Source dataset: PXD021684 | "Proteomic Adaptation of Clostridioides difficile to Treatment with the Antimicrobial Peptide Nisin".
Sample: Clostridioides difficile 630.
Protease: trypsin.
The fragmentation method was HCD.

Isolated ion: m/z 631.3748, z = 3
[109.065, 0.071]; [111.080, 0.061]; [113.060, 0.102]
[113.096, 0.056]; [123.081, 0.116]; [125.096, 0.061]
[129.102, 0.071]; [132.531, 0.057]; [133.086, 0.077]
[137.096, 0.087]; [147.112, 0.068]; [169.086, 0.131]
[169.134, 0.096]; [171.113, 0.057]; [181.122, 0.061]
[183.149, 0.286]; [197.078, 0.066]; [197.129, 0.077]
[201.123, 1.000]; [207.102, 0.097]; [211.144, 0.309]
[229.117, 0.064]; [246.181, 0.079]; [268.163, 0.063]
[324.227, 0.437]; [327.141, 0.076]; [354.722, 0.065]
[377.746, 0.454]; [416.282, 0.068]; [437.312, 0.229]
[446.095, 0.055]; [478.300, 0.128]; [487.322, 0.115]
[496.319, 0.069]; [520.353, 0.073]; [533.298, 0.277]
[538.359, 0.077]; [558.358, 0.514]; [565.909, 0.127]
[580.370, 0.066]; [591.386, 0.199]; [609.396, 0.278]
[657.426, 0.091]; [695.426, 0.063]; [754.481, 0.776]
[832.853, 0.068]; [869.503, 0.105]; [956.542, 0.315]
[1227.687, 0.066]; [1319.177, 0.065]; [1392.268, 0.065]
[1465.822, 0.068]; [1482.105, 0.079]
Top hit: DIPILITAVSDPVAAGLVK
Estimated probability: 99%
Modified residues: none
Elemental formula: C87H150N20O26
Theoretical neutral mass: 1891.1030 Da
Explained intensity: 69%
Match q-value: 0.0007
Protein: ABC-type transport system, sugar-family extracellular solute-binding protein (CD630_08730, Q18A65)
Species: Clostridioides difficile
Precursor neutral mass: 1891.103 Da
Labelled peaks: y1-H2O at 129.102 | y1 at 147.112 | internal PV-CO at 169.134 | internal AV at 171.113 | internal IP-CO at 183.149 | internal PV at 197.129 | a2 at 201.123 | internal IP at 211.144 | b2 at 229.117 | y2 at 246.181 | internal PVA at 268.163 | internal IPI at 324.227 | y8^2 at 377.746 | y4 at 416.282 | internal IPIL at 437.312 | y5 at 487.322 | internal PILIT at 538.359 | y6 at 558.358 | internal PILITA at 609.396 | y7 at 657.426 | y8 at 754.481 | y9 at 869.503 | y10 at 956.542 | y13 at 1227.687